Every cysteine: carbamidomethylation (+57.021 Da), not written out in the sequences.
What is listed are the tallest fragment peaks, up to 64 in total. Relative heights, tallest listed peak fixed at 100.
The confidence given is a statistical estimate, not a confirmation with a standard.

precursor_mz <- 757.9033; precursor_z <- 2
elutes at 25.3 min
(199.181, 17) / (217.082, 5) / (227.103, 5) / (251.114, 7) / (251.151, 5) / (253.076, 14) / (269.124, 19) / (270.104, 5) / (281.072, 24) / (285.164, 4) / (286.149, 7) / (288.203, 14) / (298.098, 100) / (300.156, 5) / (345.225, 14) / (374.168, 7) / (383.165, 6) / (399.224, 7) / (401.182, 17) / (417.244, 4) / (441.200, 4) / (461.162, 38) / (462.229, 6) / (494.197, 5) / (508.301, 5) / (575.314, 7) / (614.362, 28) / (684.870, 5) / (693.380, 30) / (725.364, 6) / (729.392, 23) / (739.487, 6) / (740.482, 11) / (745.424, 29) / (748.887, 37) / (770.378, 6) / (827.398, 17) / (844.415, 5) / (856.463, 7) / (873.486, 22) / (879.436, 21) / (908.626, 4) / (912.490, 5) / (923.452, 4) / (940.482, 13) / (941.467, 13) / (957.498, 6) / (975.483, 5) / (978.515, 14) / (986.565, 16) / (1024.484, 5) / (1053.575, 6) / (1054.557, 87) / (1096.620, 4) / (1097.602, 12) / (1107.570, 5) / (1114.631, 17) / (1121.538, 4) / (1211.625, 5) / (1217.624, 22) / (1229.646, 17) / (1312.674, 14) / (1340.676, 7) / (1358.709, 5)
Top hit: ERDQLQGILASER [firm]
Modifications: none | Elemental formula: C62H107N21O23 | Calculated monoisotopic mass: 1513.7849 Da | Precursor mass error: +4.7 ppm | Explained intensity: 37% | Backbone bonds with an ion: 11 of 12 | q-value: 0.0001 | Order not fixed by the main ion series: A10-S11
Peak identities: 462.229 [y4], 575.314 [y5], 745.424 [y7], 873.486 [y8], 986.565 [y9], 1114.631 [y10], 1229.646 [y11], 693.380 [y12^2+], 286.149 [b2], 401.182 [b3], 770.378 [b6], 827.398 [b7], 940.482 [b8], 1053.575 [b9], 1211.625 [b11], 1340.676 [b12], 374.168 [y3-NH3], 856.463 [y8-NH3], 1096.620 [y10-H2O], 1097.602 [y10-NH3], 684.870 [y12-NH3^2+], 269.124 [b2-NH3], 383.165 [b3-H2O], 923.452 [b8-NH3], 1107.570 [b10-NH3], 912.490 [a8], 748.887 [precursor-H2O^2+]
Likely also present: CHYPLDDAGRPTL, charge 2, m/z 757.86; its peaks: 298.098 [b2], 461.162 [b3], 614.362 [y6], 729.392 [y7], 844.415 [y8], 957.498 [y9], 1054.557 [y10]

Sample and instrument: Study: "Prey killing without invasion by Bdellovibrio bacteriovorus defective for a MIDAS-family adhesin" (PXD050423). Proteins were proteolysed with trypsin. The spectra come from Q Exactive, and fragmentation was by HCD.